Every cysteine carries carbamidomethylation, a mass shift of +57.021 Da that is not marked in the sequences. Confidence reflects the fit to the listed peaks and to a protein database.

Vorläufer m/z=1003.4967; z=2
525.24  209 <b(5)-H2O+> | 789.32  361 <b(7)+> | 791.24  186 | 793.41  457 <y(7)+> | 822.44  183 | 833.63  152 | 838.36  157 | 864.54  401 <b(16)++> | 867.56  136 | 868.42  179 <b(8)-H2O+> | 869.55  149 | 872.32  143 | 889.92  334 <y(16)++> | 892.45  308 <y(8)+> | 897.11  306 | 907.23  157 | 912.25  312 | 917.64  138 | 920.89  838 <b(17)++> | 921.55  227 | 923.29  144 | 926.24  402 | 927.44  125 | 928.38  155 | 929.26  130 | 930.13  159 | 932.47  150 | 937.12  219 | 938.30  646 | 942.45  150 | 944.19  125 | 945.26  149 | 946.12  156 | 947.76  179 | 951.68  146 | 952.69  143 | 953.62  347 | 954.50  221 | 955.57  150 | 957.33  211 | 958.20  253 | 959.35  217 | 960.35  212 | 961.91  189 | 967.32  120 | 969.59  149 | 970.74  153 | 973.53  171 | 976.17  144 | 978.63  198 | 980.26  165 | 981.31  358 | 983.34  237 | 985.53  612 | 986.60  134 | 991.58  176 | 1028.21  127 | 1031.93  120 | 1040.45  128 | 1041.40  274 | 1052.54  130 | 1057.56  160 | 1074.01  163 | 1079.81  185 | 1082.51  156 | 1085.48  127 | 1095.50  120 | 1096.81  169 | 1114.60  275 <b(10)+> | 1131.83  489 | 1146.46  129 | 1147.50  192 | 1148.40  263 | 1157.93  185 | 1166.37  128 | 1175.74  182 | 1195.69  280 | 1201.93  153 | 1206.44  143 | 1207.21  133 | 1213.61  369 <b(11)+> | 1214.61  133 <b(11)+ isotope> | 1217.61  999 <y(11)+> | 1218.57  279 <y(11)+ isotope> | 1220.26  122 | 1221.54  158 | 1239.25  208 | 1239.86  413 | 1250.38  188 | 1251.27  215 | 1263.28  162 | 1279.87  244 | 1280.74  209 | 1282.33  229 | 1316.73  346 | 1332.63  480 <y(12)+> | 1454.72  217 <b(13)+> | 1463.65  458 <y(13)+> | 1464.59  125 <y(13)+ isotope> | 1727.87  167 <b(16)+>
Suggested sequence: NIESVMDPIDVKISDAIM[+15.9949] - 99%
Molecular formula: C85H144N20O31S2 | Theoretical neutral mass: 2004.9748 Da | Intensity explained: 29% | Bonds covered: 9 of 17 | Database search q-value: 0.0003 | Organism: Homo sapiens | Order not fixed by the main ion series: N1-I2, E3-V5, P8-D10, K12-I13, S14-A16

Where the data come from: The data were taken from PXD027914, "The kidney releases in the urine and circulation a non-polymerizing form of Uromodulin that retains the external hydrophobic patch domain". The sample was prepared from Homo sapiens. Sample details: method: Orbitrap Fusion Lumos, chymotrypsin digest, CID. Proteins were cut into peptides with chymotrypsin. MS2 fragmentation method: CID. Low-resolution MS/MS; allow 0.5 m/z on fragment masses.